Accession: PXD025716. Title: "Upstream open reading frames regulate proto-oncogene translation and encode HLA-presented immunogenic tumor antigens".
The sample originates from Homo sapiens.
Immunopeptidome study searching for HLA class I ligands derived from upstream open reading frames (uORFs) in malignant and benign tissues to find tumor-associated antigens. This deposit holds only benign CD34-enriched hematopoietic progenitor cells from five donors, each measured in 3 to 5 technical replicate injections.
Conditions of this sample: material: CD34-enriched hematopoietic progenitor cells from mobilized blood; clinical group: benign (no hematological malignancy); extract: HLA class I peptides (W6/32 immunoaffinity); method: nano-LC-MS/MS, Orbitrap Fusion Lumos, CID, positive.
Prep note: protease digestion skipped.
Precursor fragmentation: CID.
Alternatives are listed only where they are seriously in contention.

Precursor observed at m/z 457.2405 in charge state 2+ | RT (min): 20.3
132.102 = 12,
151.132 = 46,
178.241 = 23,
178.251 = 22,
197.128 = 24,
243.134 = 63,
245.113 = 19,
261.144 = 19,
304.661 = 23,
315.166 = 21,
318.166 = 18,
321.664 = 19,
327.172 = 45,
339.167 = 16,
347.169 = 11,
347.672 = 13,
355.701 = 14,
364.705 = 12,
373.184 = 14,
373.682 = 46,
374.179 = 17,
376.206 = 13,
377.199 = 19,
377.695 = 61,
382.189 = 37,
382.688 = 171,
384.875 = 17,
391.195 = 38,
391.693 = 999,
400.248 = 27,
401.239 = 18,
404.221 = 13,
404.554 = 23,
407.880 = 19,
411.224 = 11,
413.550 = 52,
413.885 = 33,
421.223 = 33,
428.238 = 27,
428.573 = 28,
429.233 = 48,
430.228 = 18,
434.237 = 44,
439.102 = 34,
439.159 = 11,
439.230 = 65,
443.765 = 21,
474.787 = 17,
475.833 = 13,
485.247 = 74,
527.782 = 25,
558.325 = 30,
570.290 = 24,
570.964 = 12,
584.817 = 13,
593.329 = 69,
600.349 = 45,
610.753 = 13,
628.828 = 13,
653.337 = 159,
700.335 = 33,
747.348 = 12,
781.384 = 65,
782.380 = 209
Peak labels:
| m/z | ion |
|---|---|
| 132.102 | y1 |
| 261.144 | y2 |
| 429.233 | y4 |
| 485.247 | b5 |
| 653.337 | b7 |
| 327.172 | b7^2 |
| 782.380 | b8 |
| 391.693 | b8^2 |
| 243.134 | y2-H2O |
| 411.224 | y4-H2O |
| 318.166 | b7-H2O^2 |
| 382.688 | b8-H2O^2 |
Match: GPRSSPAEL [0.90]
Elemental formula: C38H64N12O14
Theoretical neutral mass: 912.4665 Da
Precursor error: -0.1 ppm
Matched intensity: 57%
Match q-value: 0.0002
Organism: Homo sapiens